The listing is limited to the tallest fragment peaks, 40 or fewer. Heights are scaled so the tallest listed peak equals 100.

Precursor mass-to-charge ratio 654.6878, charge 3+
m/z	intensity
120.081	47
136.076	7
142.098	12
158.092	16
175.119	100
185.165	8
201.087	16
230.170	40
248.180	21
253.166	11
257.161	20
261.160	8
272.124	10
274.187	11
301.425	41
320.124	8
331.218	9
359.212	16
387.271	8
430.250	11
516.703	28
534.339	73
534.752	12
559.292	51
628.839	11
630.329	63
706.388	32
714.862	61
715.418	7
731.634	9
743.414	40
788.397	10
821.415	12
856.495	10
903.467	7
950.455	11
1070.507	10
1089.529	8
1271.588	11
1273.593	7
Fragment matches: {"120.081": "F immonium", "158.092": "y1-NH3", "175.119": "y1", "201.087": "int AE", "230.170": "tag ion", "257.161": "y2-NH3", "261.160": "int FL", "272.124": "int AEA", "274.187": "y2", "320.124": "int GDF", "331.218": "a1", "359.212": "b1", "387.271": "y3", "430.250": "b2", "534.339": "y4", "559.292": "b3", "628.839": "b9++", "630.329": "b4", "706.388": "y6", "714.862": "b11++", "715.418": "a5", "743.414": "b5", "788.397": "b12++", "821.415": "y7", "856.495": "b6", "950.455": "y8", "1089.529": "y9-NH3"}
Assignment: (+229.16)-EAEALLREDGDFLVR
Confidence: very high
Monoisotopic mass: 1961.0421 Da
Precursor error: -0.3 ppm
Explained intensity: 80%
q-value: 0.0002
From protein: SHC-transforming protein 3 (Shc3, Q61120)
Organism: Mus musculus
Stretches of unproven order: G10-D11

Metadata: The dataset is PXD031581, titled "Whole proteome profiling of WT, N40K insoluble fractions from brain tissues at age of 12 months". This one is from Mus musculus. Sample conditions: run type: fraction series; material: hippocampus; time: 12 months of age; extract: RIPA-insoluble fraction (8 M urea, 2% SDS); tmt mix: wild type and N40K transgenic; fraction: 28. For digestion, trypsin was used. Spectra were acquired by HCD fragmentation; the instrument was Q Exactive HF.